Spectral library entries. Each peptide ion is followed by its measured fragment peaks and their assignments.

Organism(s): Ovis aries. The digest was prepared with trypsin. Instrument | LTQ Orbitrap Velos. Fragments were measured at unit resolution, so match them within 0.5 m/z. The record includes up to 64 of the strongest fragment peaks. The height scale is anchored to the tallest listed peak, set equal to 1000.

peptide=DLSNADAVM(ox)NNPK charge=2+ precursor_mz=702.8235
BEGIN PEAKS
904.3 : 1000 <y8>;
619.4 : 909 <y5>;
786.3 : 410 <b8>;
789.5 : 391 <y7>;
905.5 : 361;
501.4 : 314 <b5>;
718.5 : 309 <y6>;
1144.7 : 274 <b11-17>;
975.6 : 219 <y9>;
787.7 : 214;
618.7 : 211;
201.1 : 205 <a2>;
472.3 : 205 <y4>;
589.1 : 197 <y11^2+>;
580.4 : 191;
670.6 : 188;
616.5 : 175 <b6>;
717.2 : 174;
669.6 : 149 <b7-18>;
620.4 : 149 <y5 isotope>;
650.9 : 149;
750.7 : 148;
353.2 : 143;
1176.7 : 135 <y11>;
726.0 : 135;
1089.6 : 132 <y10>;
751.8 : 132;
976.6 : 119 <y9 isotope>;
599.3 : 118 <b6-17>;
598.4 : 117 <b6-18>;
245.3 : 117;
587.4 : 113;
957.7 : 111 <y9-18>;
332.2 : 105;
244.3 : 103 <y2>;
858.3 : 103;
602.3 : 100 <y5-17>;
915.5 : 98 <b9-18>;
270.0 : 98;
638.0 : 97;
606.0 : 97;
442.2 : 94;
770.5 : 94;
325.1 : 92;
281.2 : 92;
651.6 : 91;
571.8 : 88;
834.6 : 88;
483.6 : 86;
1161.6 : 84 <b11>;
719.7 : 84;
229.2 : 82 <b2>;
933.6 : 82 <b9>;
900.6 : 82;
316.2 : 80 <b3>;
1100.7 : 79;
1146.8 : 77;
358.3 : 77 <y3>;
1232.6 : 76;
405.2 : 75;
758.5 : 75 <a8>;
744.4 : 72;
656.3 : 71;
896.1 : 70
END PEAKS
Estimated confidence: very strong

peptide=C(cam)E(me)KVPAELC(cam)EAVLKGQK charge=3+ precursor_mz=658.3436
BEGIN PEAKS
573.4 : 1000 <y5>;
743.5 : 910 <y7>;
531.3 : 759 <b4>;
722.2 : 749 <y13^2+>;
332.2 : 673 <y3>;
872.7 : 648 <y8>;
460.3 : 624 <y4>;
828.5 : 528 <b7>;
826.2 : 525;
1015.6 : 493;
672.6 : 460 <y6>;
914.5 : 456 <b16^2+>;
790.6 : 448;
941.6 : 428 <b8>;
744.6 : 373 <y7 isotope>;
771.6 : 358 <y14^2+>;
739.6 : 339;
940.7 : 336;
1032.7 : 329 <y9>;
740.6 : 321;
574.4 : 318 <y5 isotope>;
532.4 : 306 <b4 isotope>;
835.7 : 305 <y15^2+>;
873.6 : 302 <y8 isotope>;
827.2 : 296;
543.3 : 286;
304.2 : 277 <b2>;
432.3 : 271 <b3>;
1033.7 : 270 <y9 isotope>;
232.2 : 263;
942.5 : 263 <b8 isotope>;
298.2 : 260;
697.1 : 259;
829.6 : 255 <b7 isotope>;
513.4 : 249 <b4-18>;
321.1 : 242;
517.6 : 238;
988.6 : 236;
392.2 : 233;
789.6 : 231;
1016.6 : 224;
1021.7 : 223;
556.5 : 221;
700.4 : 218;
726.5 : 214 <y7-17>;
301.1 : 212;
508.4 : 212;
632.4 : 212;
555.5 : 211;
791.5 : 209;
411.3 : 205;
913.5 : 198;
327.2 : 191;
560.3 : 191;
585.4 : 184;
199.1 : 184;
699.2 : 182;
698.0 : 182;
905.6 : 176;
361.0 : 172;
276.2 : 172 <a2>;
1069.6 : 171;
622.6 : 169;
578.0 : 166
END PEAKS
Estimated confidence: strong
Close rivals: C(cam)EK(me)VPAELC(cam)EAVLKGQK, very weak